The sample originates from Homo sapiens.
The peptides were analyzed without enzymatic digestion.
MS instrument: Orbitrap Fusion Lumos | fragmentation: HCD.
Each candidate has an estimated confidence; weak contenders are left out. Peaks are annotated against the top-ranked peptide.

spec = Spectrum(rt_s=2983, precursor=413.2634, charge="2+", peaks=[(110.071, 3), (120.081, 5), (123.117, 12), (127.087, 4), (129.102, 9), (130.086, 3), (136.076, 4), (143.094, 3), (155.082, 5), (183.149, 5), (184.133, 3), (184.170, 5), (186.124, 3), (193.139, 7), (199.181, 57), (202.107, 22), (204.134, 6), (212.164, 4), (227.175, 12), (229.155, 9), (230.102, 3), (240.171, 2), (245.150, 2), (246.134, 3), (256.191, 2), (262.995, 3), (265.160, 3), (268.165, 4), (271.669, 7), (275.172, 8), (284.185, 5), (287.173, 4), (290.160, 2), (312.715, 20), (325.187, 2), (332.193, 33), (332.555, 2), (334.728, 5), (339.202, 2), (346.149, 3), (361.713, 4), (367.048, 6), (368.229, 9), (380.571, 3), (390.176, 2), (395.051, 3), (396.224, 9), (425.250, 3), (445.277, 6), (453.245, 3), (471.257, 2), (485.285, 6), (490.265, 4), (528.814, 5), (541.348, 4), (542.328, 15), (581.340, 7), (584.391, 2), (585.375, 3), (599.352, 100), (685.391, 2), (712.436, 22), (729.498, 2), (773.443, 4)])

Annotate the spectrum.
599.352: y(7) | 199.181: a(2) | 332.193: y(4) | 712.436: y(8) | 542.328: y(6) | 227.175: b(2) | 396.224: internal PIGAG | 129.102: y(1)-H2O | 275.172: y(3) | 271.669: y(6)++ | 204.134: y(2) | 445.277: y(5) | 155.082: internal GP | 127.087: internal GP-CO | 268.165: internal LGP | 186.124: y(2)-H2O | 130.086: y(1)-NH3 | 325.187: internal GPIG | 339.202: internal PIGA

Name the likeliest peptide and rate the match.
LLGPIGAGK (prob. 99%)